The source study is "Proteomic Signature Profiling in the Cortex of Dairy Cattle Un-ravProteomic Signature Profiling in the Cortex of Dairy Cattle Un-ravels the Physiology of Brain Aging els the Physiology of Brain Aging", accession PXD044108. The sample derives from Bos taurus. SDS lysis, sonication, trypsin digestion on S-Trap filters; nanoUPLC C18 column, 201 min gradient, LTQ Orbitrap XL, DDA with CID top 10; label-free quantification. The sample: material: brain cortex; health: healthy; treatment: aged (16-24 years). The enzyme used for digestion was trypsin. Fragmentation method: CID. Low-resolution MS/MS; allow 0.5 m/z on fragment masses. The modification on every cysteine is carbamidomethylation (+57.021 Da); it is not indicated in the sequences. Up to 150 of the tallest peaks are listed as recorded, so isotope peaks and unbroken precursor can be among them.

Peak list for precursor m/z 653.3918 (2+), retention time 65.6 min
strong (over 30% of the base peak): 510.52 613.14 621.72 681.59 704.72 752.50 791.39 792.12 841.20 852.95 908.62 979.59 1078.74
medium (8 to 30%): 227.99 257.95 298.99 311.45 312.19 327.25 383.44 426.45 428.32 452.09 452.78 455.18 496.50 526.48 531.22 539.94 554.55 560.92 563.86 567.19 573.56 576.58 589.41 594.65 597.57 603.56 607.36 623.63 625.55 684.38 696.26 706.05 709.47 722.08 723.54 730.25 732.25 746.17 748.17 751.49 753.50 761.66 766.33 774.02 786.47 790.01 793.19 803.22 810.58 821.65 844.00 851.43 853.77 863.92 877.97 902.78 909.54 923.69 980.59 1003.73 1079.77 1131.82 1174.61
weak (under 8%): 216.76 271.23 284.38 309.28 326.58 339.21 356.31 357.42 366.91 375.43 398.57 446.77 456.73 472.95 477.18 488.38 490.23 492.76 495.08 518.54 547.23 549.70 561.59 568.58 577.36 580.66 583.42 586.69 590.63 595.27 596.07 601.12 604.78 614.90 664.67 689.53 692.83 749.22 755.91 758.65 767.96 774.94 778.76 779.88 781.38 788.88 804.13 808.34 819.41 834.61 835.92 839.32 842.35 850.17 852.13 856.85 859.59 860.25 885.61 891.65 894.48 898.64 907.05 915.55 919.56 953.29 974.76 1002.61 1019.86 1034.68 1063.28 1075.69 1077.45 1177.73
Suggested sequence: KVVAGVANALAHR - confident, 99%
Molecular formula: C57H100N20O15
Precursor error: +1.0 ppm
Matched intensity: 30%
Source protein: Hemoglobin subunit beta (HBB, P02070)
Protein's organism: Bos taurus
Precursor neutral mass: 1304.769 Da
Peaks accounted for: 309.28 b3-H2O, 312.19 y2, 327.25 b3, 383.44 y3, 426.45 y8++, 455.18 b5 or y9++, 496.50 y4, 539.94 y11++, 554.55 b6, 589.41 y12++, 625.55 b7, 681.59 y6, 752.50 y7, 753.50 y7 13C, 810.58 b9, 851.43 y8, 908.62 y9, 909.54 y9 13C, 923.69 b10, 979.59 y10, 980.59 y10 13C, 1078.74 y11, 1079.77 y11 13C, 1131.82 b12, 1177.73 y12